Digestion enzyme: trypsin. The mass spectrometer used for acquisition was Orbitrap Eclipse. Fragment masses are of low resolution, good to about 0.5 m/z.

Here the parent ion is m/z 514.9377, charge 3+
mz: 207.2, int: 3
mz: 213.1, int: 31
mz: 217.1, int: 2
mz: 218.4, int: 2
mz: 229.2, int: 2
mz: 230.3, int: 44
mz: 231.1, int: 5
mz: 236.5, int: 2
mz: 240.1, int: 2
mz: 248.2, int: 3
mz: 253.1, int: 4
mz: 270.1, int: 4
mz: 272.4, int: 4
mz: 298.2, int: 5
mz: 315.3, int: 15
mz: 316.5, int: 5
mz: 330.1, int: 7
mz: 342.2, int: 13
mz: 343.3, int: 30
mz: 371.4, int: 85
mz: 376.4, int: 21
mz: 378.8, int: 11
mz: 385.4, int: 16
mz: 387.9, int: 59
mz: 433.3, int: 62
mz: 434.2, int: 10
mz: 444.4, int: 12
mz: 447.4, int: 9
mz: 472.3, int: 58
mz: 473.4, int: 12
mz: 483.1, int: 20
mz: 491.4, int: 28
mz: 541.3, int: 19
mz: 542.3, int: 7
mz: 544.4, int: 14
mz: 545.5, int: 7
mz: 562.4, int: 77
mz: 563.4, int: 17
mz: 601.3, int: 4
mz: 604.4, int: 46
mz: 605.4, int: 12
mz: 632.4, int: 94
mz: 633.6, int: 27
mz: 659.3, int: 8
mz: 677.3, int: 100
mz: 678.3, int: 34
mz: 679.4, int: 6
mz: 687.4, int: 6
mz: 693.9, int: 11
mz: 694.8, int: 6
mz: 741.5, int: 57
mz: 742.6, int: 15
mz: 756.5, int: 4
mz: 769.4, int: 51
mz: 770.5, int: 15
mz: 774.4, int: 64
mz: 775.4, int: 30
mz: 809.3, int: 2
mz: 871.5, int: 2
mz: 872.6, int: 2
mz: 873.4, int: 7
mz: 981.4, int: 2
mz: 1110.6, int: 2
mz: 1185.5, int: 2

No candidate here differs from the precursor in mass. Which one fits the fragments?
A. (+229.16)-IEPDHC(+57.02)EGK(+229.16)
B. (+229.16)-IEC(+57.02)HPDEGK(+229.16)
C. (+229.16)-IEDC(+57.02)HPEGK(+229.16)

Which one? B, (+229.16)-IEC(+57.02)HPDEGK(+229.16). The number of matched b and y ions is 9 for A, 15 for B and 11 for C.

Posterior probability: 0.99
Peak identities: y4 = 677.3 | b3 = 632.4 | y3 = 562.4 | y5 = 774.4 | y2 = 433.3 | y5++ = 387.9 | b2 = 472.3 | b4 = 769.4 | a3 = 604.4 | y4 isotope = 678.3 | y5 isotope = 775.4 | b1 = 343.3 | b6++ = 491.4 | y1 or b4-H2O++ = 376.4 | y3 isotope = 563.4 | b4++ = 385.4 | b4 isotope = 770.5 | a1 = 315.3 | y3-H2O = 544.4 | b2 isotope = 473.4 | a2 = 444.4 | y5-H2O++ = 378.8 | y2 isotope = 434.2 | y6-H2O++ = 447.4 | y5-H2O = 756.5 | b6 = 981.4 | y2++ = 217.1 | b7 = 1110.6